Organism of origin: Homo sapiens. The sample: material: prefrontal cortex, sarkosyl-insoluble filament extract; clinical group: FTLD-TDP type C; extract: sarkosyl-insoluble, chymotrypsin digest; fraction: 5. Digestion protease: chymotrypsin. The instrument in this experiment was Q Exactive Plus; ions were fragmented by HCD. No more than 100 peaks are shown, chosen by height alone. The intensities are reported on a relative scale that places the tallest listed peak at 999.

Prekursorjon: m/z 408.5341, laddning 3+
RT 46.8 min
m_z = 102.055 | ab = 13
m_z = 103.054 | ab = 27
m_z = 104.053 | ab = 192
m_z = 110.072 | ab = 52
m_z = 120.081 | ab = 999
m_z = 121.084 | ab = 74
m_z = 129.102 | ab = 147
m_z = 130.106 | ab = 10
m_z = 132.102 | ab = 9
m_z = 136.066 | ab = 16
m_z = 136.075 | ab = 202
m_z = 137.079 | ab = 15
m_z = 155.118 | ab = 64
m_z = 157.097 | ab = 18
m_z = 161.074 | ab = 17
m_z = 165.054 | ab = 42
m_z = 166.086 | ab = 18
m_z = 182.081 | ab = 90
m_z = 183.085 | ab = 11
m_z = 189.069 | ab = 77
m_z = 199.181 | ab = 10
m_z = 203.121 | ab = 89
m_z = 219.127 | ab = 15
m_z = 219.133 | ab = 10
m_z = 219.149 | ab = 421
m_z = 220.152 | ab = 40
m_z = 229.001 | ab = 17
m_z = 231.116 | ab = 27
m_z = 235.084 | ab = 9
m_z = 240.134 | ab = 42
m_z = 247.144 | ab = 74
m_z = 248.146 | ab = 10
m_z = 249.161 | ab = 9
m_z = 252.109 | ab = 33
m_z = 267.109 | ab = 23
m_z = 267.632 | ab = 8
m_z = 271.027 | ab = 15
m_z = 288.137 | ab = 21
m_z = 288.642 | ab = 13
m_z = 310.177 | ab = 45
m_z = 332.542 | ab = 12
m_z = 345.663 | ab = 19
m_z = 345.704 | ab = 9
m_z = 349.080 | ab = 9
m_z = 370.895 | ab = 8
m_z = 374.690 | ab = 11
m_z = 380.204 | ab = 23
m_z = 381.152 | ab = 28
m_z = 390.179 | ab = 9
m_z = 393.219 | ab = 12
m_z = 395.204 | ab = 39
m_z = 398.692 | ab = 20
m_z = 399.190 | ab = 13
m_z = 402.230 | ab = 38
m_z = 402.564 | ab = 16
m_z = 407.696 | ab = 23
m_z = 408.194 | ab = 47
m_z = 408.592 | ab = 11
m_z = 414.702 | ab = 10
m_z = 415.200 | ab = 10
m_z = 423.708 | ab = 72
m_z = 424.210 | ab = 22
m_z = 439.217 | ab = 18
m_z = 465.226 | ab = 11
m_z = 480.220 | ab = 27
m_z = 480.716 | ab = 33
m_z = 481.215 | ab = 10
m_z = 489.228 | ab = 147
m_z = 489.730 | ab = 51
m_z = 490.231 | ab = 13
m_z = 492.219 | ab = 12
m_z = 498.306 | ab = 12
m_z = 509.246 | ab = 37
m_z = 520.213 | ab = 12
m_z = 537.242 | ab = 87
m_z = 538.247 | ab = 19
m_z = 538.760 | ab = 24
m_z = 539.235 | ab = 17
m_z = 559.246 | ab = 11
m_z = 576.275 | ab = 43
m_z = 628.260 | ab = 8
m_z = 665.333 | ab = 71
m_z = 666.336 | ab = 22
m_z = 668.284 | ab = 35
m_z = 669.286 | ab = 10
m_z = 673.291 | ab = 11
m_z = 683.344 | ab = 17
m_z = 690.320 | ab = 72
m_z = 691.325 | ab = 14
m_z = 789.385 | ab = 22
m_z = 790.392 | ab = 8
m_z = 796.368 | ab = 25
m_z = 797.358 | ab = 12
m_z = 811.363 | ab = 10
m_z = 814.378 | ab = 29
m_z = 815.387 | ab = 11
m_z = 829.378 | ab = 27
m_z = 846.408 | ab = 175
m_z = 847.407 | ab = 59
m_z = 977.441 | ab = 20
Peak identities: y1 +Y (182.081) | y2 +K (310.177) | y3 +E (439.217) | y4 +H (576.275) | y5 +N (690.320) | y5++ (345.663) | y6 +V (789.385) | y7 +G (846.408) | y7++ (423.708) | y8 +M (977.441) | y8++ (489.228) | y9++ +V (538.760) | b2 +FV (247.144) | y4-NH3 (559.246) | y5-NH3 (673.291) | y7-NH3 (829.378) | y7-H2O++ (414.702) | y8-H2O++ (480.220) | y8-NH3++ (480.716) | a2 (219.149) | int GV-CO (129.102) | int GV (157.097) | int MG-CO (161.074) | int MG (189.069) | int VM-CO (203.121) | int VM (231.116) | int NH (252.109) | int HE (267.109) | int VMG (288.137) | int NHE (381.152) | int HEK (395.204) | int NHEK (509.246) | imm. E (102.055) | imm. M (104.053) | imm. H (110.072) | imm. F (120.081) | imm. Y (136.075) | imm. F isotope (121.084) | int GV-CO isotope (130.106) | imm. Y isotope (137.079) | y1 isotope (183.085) | a2 isotope (220.152) | b2 isotope (248.146) | y7++ isotope (424.210) | y8-NH3++ isotope (481.215) | y8++ isotope (489.730) | y8++ 2nd isotope (490.231) | y5 isotope (691.325) | y6 isotope (790.392) | y7 isotope (847.407)
Best match: FVMGVNHEKY
P(correct): 99%
Other candidates: none
Mods: none
Formula: C56H82N14O15S
Calculated monoisotopic mass: 1222.5805 Da
Intensity explained: 79%
Bond coverage: 9 of 9
From protein: Glyceraldehyde-3-phosphate dehydrogenase (GAPDH, P04406)
Termini: one end was not made by the enzyme